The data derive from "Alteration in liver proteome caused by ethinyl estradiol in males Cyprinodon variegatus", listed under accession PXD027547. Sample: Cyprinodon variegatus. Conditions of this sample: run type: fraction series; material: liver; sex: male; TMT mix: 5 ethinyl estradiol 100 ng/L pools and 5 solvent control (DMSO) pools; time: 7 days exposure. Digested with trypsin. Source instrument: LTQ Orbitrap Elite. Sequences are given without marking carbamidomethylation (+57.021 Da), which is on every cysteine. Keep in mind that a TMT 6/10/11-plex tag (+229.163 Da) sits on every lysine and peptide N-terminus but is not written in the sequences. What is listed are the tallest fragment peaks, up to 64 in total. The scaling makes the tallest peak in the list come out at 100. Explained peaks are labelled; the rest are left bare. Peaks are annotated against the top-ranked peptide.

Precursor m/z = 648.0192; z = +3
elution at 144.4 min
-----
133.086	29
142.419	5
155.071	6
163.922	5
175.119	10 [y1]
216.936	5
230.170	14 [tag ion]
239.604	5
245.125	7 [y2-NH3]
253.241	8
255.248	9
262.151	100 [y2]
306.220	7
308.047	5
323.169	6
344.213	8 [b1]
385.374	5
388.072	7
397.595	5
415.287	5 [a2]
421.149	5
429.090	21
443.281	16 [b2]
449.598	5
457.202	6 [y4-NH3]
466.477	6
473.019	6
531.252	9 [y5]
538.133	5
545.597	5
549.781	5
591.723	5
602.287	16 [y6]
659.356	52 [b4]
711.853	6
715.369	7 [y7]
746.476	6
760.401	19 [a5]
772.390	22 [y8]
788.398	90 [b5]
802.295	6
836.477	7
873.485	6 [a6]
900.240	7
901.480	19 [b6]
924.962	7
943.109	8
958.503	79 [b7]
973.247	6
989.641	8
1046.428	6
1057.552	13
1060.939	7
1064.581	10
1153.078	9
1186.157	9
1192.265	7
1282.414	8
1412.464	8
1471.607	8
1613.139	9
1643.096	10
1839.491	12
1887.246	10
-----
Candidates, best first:
1. NVTDEIGVLGIAGPN(deam)SR (confident)
PTMs: deamidation on N15; Formula: C80[13C]4H141N22[15N]O29; Calculated monoisotopic mass: 1941.0370 Da; Precursor mass error: -0.6 ppm; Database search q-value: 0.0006; Neutral mass: 1941.036 Da